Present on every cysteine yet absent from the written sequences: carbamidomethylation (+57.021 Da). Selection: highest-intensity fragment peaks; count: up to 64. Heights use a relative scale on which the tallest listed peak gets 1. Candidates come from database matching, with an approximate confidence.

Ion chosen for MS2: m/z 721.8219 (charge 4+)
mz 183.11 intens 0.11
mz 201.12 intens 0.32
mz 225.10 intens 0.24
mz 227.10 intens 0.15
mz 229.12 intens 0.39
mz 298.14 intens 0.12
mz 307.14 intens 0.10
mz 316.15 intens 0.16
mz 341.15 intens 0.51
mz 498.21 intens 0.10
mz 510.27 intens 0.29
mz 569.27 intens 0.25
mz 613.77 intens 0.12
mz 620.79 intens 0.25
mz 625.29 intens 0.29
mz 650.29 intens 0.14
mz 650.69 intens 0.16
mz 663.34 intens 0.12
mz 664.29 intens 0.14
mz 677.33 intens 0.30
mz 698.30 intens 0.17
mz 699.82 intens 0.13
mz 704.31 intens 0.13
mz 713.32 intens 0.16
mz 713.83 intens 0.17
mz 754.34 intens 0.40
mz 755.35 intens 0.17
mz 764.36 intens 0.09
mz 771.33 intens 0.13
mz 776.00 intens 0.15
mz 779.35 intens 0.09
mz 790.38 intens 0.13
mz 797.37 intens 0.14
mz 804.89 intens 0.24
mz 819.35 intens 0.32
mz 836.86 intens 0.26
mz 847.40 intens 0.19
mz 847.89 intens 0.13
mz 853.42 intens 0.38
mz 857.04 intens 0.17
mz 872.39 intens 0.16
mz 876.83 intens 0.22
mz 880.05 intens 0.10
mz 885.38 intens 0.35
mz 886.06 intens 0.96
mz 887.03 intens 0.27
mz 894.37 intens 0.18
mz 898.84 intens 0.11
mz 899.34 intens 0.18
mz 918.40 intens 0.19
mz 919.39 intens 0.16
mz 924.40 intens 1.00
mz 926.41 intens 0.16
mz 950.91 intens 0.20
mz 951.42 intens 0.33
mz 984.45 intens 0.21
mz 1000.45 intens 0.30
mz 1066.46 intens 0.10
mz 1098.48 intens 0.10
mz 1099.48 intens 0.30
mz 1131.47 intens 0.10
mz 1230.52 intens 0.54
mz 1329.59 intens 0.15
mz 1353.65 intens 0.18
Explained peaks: 510.27: y4, 625.29: y5 +D, 754.34: y6 +E, 885.38: y7 +M, 984.45: y8 +V, 1099.48: y9 +D, 1230.52: y10 +M, 1329.59: y11 +V, 1098.48: y18²⁺, 819.35: y20³⁺ +ME, 857.04: y21³⁺ +L, 886.06: y22³⁺ +S, 924.40: y23³⁺ +D, 229.12: b2 +ID, 316.15: b3 +S, 918.40: b8, 950.91: b16²⁺, 1000.45: b17²⁺ +V, 298.14: b3-H2O, 201.12: a2, 225.10: internal-SH, 951.42: b16²⁺+i
ID: IDSLMENDREQSHVMDVMEDSFTR (confident)
Formula: C117H186N34O45S3; Error: +3.9 ppm; Matched intensity: 50%; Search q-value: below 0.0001; Precursor neutral mass: 2883.258 Da

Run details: The proteins underwent trypsin digestion. Spectra were acquired by HCD fragmentation; the instrument was Orbitrap Fusion Lumos.